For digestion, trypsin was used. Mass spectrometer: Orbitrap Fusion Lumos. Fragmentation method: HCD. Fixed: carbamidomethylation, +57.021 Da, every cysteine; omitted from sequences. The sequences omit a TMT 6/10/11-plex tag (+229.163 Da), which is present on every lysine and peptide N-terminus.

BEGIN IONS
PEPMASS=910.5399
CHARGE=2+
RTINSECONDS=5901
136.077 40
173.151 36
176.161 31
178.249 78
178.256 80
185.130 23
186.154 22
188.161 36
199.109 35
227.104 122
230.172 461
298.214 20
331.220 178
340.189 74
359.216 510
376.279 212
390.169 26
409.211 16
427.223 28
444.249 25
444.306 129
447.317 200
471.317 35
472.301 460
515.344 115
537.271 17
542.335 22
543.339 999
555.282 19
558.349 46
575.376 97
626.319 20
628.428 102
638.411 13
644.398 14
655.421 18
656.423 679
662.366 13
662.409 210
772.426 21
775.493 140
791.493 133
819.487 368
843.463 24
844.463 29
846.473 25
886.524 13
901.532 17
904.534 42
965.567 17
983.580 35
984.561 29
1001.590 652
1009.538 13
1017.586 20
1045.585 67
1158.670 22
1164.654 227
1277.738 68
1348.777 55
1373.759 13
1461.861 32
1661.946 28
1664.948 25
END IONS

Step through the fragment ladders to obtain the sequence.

A precursor at m/z 910.5399 with charge 2+ means a neutral mass of 1819.065 Da.

y-ion ladder, read starting at the C-terminus, from H2O plus a proton (19.018):
y1 376.279: +357.261 = K(+229.16)
y2 447.317: +71.038 = A
y3 575.376: +128.059 = Q
y4 662.409: +87.033 = S
y5 775.493: +113.084 = L/I
y6 904.534: +129.041 = E
y7 1001.590: +97.056 = P
y8 1164.654: +163.064 = Y
y9 1277.738: +113.084 = L/I
y10 1348.777: +71.039 = A
y11 1461.861: +113.084 = L/I
Gap between the last y ion and the whole peptide (MH+): 358.21 = E with the terminal +229.16

b series, read from the N-terminus, starting from a proton (1.007):
b1 359.216: +358.209 = E with the terminal +229.16
b2 472.301: +113.085 = L/I
b3 543.339: +71.038 = A
b4 656.423: +113.084 = L/I
b5 819.487: +163.064 = Y
b7 1045.585: +226.098 = a gap that may be E + P (this step gives no order)
b8 1158.670: +113.085 = L/I
b10 1373.759: +215.089 = a gap that may be N + T, or Q + S (this step gives no order)
The last b ion falls 428.30 short of MH+ minus water, which corresponds to a gap that may be A + K(+229.16) (this step gives no order)

The peptide that matches is ELALYPELSQAK, with a calculated mass of 1819.050 Da. These steps cannot tell L from I.

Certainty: near certain, 99%
Peak annotations: 543.339 is b3 | 656.423 is b4 | 1001.590 is y7 | 359.216 is b1 | 230.172 is intact tag | 472.301 is b2 | 819.487 is b5 | 1164.654 is y8 | 376.279 is y1 | 662.409 is y4 | 447.317 is y2 | 331.220 is a1 | 775.493 is y5 | 791.493 is a5 | 444.306 is a2 | 227.104 is int PE | 515.344 is a3 | 628.428 is a4 | 575.376 is y3 | 340.189 is int PEL | 1277.738 is y9 | 1045.585 is b7 | 1348.777 is y10 | 558.349 is y3-17 | 904.534 is y6 | 136.077 is Y immonium | 199.109 is int PE-28 | 983.580 is y7-18 | 1461.861 is y11 | 984.561 is y7-17 | 427.223 is int PELS | 390.169 is int YPE | 185.130 is int LA | 1158.670 is b8 | 1017.586 is a7 | 298.214 is int LAL | 626.319 is int PELSQA | 555.282 is int PELSQ | 901.532 is p-18^2 | 644.398 is y4-18 | 886.524 is y6-18 | 638.411 is b4-18 | 1373.759 is b10